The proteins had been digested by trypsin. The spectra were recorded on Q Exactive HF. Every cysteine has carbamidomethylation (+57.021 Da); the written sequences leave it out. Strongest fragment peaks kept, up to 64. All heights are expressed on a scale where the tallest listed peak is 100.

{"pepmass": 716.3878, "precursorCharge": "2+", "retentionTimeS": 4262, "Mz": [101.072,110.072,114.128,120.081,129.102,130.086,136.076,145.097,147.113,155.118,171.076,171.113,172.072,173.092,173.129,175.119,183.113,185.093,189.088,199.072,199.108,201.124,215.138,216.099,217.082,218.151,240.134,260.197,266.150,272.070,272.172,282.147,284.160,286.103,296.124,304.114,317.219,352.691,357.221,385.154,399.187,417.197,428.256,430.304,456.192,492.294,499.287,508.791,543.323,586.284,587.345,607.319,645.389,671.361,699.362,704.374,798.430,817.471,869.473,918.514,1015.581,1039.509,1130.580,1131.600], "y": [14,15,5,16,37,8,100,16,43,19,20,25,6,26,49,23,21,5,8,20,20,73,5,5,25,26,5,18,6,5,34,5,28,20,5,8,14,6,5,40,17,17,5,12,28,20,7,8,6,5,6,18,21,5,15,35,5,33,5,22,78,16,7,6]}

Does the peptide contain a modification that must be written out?
The answer is no.

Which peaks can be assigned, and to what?
101.072 = Q immonium, 129.102 = y1-H2O, 130.086 = y1-NH3, 147.113 = y1, 173.129 = a2, 183.113 = b2-H2O, 201.124 = b2, 218.151 = y2, 284.160 = b3-H2O, 286.103 = int STD-H2O, 304.114 = int STD, 317.219 = y3, 399.187 = b4-H2O, 417.197 = b4, 430.304 = y4, 499.287 = y10-H2O²⁺, 586.284 = int PTTASQ, 607.319 = y12-H2O²⁺, 645.389 = y6, 817.471 = y8, 918.514 = y9, 1015.581 = y10

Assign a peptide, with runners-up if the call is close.
LSTDPTTASQLVAK, probability 99%

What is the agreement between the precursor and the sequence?
-0.4 ppm, based on a calculated m/z of 716.3881.

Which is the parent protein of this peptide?
mitochondrial processing peptidase (LOC100800696, I1MM85), residues 295 to 308.

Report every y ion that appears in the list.
y1, y2, y3, y4, y6, y8, y9 and y10.

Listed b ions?
b2 and b4.